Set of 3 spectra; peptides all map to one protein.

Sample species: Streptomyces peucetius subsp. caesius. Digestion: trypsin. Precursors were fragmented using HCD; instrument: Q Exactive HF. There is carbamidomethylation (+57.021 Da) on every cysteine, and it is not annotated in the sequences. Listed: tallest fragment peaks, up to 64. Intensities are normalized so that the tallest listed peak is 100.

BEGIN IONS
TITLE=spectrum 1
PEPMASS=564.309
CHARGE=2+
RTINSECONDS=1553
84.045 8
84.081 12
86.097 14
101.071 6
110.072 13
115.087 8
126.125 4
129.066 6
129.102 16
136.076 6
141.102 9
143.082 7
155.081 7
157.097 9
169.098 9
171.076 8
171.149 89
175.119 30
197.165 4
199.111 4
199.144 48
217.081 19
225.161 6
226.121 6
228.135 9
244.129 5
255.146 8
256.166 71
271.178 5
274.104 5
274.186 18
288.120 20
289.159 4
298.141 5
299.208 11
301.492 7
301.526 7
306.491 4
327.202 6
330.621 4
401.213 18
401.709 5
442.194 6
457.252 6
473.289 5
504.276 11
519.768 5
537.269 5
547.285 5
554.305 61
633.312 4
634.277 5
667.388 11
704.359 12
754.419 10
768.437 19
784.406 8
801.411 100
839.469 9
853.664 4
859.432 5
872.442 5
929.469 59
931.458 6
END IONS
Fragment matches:
imm(E-H2O) 84.045
internal-GA-CO 101.071
internal-GA 129.066
internal-VG-CO 129.102
internal-AP-CO 141.102
internal-VG 157.097
internal-AP 169.098
a2 171.149
y1 175.119
b2 199.144
internal-GAP 226.121
internal-VGA 228.135
b3 256.166
y2 274.186
internal-PAE 298.141
a4 299.208
b4 327.202
y7²⁺ 401.213
y4 504.276
y5 633.312
y6 704.359
y7 801.411
y8 872.442
y9 929.469
Candidates:
#1 VVGAPAETEVR | 99%
Further peaks fit a co-eluting peptide: TDAATLPGQPR (2+), giving b2 217.081, b3 288.120, y4 457.252, y5 554.305, y6 667.388, y7 768.437, y8 839.469

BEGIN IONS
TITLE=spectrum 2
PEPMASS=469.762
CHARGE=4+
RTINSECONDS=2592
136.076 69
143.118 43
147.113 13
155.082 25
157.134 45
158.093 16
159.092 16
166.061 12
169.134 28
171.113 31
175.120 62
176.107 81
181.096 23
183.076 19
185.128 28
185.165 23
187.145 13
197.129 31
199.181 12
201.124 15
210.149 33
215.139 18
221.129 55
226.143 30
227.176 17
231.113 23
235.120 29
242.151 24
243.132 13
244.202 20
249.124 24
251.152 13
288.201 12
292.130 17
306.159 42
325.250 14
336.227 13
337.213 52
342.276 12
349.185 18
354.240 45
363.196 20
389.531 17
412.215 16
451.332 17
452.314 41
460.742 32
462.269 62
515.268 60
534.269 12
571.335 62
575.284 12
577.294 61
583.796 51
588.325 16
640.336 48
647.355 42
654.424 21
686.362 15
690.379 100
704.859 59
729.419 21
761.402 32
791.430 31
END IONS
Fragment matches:
a2 157.134
y1-NH3 158.093
imm(W) 159.092
y1 175.120
b2 185.128
b3 242.151
y6-NH3²⁺ 363.196
y10³⁺ 389.531
y4 515.268
y10-NH3²⁺ 575.284
y10²⁺ 583.796
y16³⁺ 588.325
y11²⁺ 640.336
y12²⁺ 704.859
y13²⁺ 761.402
Candidates:
#1 LAGLIELHGETARPGWR | 99%
Further peaks fit a co-eluting peptide: FTLDLSSR (2+), giving b2 249.124, y3 349.185, y4 462.269, y5 577.294, y6 690.379, y7 791.430

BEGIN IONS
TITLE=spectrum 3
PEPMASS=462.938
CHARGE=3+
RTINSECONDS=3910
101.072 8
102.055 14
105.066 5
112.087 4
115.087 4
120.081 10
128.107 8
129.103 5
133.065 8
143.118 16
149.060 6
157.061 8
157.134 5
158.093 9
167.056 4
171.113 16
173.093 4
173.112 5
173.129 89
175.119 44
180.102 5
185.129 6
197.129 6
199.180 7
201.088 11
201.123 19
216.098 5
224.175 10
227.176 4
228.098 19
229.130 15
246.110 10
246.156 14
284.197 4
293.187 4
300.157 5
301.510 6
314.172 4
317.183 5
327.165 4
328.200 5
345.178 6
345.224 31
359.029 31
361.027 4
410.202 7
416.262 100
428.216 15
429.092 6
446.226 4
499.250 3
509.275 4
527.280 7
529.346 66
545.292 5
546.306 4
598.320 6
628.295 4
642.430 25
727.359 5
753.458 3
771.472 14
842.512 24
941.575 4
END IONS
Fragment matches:
imm(E) 102.055
imm(R-NH3) 112.087
internal-AV-CO 143.118
internal-LA-CO 157.134
y1-NH3 158.093
internal-AV 171.113
internal-AE-CO 173.093
a2 173.129
y1 175.119
internal-LA 185.129
internal-LL-CO 199.180
internal-AE 201.088
b2 201.123
internal-LL 227.176
internal-SSA-H2O 228.098
y2-NH3 229.130
internal-SSA 246.110
y2 246.156
internal-LAV 284.197
internal-VAE 300.157
internal-AEL 314.172
y3-NH3 328.200
internal-VSSA 345.178
y3 345.224
y4 416.262
b5-H2O 428.216
b5 446.226
b6-H2O 527.280
y5 529.346
b6 545.292
b7-H2O 598.320
y6 642.430
b8-H2O 727.359
y7-H2O 753.458
y7 771.472
y8 842.512
y9 941.575
Candidates:
#1 TVSSAVAELLAVAR | 99%

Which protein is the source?
PBS lyase (OGH68_08030, A0ABY6I376).

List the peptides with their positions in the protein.
LAGLIELHGETARPGWR (79-95), TVSSAVAELLAVAR (278-291), VVGAPAETEVR (307-317).

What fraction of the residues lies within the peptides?
Coverage 10% (42/432 residues).